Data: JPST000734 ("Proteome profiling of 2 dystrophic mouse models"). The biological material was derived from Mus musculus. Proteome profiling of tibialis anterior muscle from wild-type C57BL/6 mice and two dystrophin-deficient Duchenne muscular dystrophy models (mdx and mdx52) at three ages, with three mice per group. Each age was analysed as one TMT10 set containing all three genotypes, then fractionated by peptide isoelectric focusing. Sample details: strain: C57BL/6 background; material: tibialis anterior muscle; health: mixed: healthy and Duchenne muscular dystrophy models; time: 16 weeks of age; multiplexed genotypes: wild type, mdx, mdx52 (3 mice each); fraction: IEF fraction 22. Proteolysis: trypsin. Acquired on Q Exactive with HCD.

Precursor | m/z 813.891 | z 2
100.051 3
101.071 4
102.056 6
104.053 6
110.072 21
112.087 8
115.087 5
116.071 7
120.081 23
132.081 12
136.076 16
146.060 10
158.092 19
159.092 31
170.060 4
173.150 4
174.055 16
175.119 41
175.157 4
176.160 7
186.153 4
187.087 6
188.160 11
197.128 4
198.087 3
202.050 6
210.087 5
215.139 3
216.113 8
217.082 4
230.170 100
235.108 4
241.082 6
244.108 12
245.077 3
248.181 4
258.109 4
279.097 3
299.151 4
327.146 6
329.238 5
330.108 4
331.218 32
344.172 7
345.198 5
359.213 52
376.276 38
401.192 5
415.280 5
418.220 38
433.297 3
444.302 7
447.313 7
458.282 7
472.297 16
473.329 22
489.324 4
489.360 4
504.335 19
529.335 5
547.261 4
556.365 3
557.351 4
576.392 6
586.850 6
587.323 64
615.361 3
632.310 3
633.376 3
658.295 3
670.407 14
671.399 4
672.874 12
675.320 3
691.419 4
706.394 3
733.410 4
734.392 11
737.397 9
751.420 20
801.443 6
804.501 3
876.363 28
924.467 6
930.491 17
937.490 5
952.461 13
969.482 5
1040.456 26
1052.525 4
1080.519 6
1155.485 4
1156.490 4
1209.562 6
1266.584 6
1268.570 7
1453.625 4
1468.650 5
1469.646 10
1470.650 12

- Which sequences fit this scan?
  1) [+229.1629]-ELDFW[+31.9898]QEGWR	90%

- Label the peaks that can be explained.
  * 101.071 = immonium Q
* 102.056 = immonium E
* 112.087 = immonium R-NH3
* 120.081 = immonium F
* 158.092 = y(1)-NH3
* 159.092 = immonium W
* 175.119 = y(1)
* 216.113 = internal-GW-CO
* 230.170 = tag ion
* 244.108 = internal-GW
* 258.109 = internal-QE
* 331.218 = a(1)
* 344.172 = y(2)-NH3
* 359.213 = b(1)
* 401.192 = y(3)-NH3
* 418.220 = y(3)
* 444.302 = a(2)
* 472.297 = b(2)
* 547.261 = y(4)
* 587.323 = b(3)
* 658.295 = y(5)-NH3
* 675.320 = y(5)
* 706.394 = a(4)
* 734.392 = b(4)
* 876.363 = y(6)-NH3
* 924.467 = a(5)
* 952.461 = b(5)
* 1040.456 = y(7)
* 1052.525 = a(6)
* 1080.519 = b(6)
* 1155.485 = y(8)
* 1156.490 = y(8) M+1
* 1209.562 = b(7)
* 1266.584 = b(8)
* 1268.570 = y(9)

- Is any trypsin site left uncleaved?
  None present.